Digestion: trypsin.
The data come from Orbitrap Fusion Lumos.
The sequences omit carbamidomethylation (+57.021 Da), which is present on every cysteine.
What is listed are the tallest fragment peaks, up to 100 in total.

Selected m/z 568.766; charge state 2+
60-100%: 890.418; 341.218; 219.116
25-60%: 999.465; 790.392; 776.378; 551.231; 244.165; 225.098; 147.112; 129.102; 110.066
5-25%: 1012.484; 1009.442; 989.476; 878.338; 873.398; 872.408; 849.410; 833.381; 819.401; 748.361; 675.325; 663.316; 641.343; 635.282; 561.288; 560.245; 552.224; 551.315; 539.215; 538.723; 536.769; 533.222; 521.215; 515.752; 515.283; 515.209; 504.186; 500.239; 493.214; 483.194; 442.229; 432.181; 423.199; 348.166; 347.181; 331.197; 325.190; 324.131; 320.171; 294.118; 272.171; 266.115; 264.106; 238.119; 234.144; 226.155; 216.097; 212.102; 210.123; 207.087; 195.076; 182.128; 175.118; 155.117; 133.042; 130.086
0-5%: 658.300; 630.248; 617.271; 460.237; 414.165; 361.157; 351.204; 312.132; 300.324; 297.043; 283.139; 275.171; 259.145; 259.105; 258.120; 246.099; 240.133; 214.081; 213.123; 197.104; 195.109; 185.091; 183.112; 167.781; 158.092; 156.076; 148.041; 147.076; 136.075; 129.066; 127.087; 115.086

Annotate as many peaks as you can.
{"y1-H2O": 129.102, "y1-NH3": 130.086, "y1": 147.112, "b2-CH4SO": 183.112, "a2": 219.116, "y2-H2O": 226.155, "y2": 244.165, "y3": 331.197, "b3": 361.157, "y4-H2O": 442.229, "y4": 460.237, "prec-CH4SO^2": 536.769, "prec-NH3^2": 560.245, "y5": 561.288, "y6-NH3": 658.300, "y6": 675.325, "y7": 776.378, "y8-H2O": 872.408, "y8-NH3": 873.398, "y8": 890.418, "y9": 989.476}

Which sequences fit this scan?
M[Oxidation]VNTNTESPK
Certainty: 0.99